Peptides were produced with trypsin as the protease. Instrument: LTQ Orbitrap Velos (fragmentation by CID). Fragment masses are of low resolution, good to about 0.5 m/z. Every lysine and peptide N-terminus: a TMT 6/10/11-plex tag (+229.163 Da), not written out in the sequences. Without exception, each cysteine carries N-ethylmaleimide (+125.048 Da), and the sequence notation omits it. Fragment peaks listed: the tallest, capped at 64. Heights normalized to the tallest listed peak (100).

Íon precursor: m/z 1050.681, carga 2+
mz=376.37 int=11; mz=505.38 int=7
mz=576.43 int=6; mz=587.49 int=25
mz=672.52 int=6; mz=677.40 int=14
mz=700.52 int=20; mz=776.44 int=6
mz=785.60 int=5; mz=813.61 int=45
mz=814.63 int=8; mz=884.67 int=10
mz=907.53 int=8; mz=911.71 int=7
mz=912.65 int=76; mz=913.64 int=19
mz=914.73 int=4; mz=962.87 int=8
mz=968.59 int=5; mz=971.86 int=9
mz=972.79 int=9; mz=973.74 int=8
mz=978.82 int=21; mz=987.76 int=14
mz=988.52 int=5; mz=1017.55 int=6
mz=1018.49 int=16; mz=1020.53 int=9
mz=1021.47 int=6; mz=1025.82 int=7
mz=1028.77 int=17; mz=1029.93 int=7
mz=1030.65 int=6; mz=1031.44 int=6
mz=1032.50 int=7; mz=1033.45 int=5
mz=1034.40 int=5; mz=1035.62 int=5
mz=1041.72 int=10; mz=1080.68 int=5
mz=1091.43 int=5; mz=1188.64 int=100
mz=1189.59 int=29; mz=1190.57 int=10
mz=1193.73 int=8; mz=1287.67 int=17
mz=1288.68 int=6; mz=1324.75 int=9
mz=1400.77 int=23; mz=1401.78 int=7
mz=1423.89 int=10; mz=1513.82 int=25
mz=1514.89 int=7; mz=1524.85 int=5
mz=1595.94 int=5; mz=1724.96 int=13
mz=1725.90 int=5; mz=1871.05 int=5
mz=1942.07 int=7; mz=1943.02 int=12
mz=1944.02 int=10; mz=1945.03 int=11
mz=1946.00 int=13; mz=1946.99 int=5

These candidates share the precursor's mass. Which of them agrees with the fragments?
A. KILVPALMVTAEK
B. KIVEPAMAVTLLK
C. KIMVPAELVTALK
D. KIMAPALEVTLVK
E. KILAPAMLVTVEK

Answer: A
Tally of matched b and y ions: 23 for A, 7 for B, 6 for C, 8 for D and 11 for E.

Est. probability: 99%
Marked peaks:
376.37: y1+
505.38: y2+
576.43: y3+
677.40: y4+
776.44: y5+
907.53: y6+
1020.53: y7+
1188.64: y9+
1287.67: y10+
1400.77: y11+
1513.82: y12+
587.49: b1+
700.52: b2+
813.61: b3+
912.65: b4+
1080.68: b6+
1193.73: b7+
1324.75: b8+
1423.89: b9+
1524.85: b10+
1595.94: b11+
1724.96: b12+
672.52: a2+
785.60: a3+
884.67: a4+
1041.72: parent-H2O++
814.63: b3+ 13C
913.64: b4+ 13C
1021.47: y7+ 13C
1189.59: y9+ 13C
1288.68: y10+ 13C
1401.78: y11+ 13C
1514.89: y12+ 13C
1725.90: b12+ 13C